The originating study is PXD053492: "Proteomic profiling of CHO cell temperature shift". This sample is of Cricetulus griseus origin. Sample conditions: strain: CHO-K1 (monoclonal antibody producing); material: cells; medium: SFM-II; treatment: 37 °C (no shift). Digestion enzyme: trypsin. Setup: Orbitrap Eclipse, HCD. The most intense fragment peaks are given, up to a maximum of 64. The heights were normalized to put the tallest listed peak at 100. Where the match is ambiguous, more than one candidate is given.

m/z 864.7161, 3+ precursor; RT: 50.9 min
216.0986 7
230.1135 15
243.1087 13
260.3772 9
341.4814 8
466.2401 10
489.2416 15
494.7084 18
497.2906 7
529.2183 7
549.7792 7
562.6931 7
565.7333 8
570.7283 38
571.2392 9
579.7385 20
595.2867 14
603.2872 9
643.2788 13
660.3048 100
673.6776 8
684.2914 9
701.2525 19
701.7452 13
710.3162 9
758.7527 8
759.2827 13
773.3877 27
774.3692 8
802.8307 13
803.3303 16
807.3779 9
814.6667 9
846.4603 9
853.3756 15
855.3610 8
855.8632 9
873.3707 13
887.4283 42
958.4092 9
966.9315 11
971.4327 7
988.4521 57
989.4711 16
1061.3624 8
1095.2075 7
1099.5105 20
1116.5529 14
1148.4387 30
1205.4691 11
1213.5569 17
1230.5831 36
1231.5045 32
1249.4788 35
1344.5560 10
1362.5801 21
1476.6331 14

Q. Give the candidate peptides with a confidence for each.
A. TQVHEDYDC(+57.02)TLNQTNIGNNNNK
Confidence in the match: 99%

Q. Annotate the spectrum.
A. 216.10 = internal-TN; 230.11 = b2; 243.11 = internal-NQ; 466.24 = b4; 489.24 = y4; 494.71 = b8(2+); 595.29 = b5; 603.29 = y5; 643.28 = y6-NH3; 660.30 = y6; 710.32 = b6; 773.39 = y7; 802.83 = b13(2+); 803.33 = b13(2+) M+1; 853.38 = b14(2+); 855.36 = b7-H2O; 873.37 = b7; 887.43 = y8; 958.41 = b16-NH3(2+); 966.93 = b16(2+); 1099.51 = y10-NH3; 1116.55 = y10; 1148.44 = b9; 1213.56 = y11-NH3; 1230.58 = y11; 1249.48 = b10; 1344.56 = b11-H2O; 1362.58 = b11; 1476.63 = b12

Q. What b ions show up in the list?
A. b2, b4, b5, b6, b7, b8, b9, b10, b11, b12, b13, b14 and b16.

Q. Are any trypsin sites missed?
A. No.

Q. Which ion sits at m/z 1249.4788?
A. Ion: b10. m/z: 1249.4788. Corresponds to the first 10 residues (TQVHEDYDCT), charge 1+.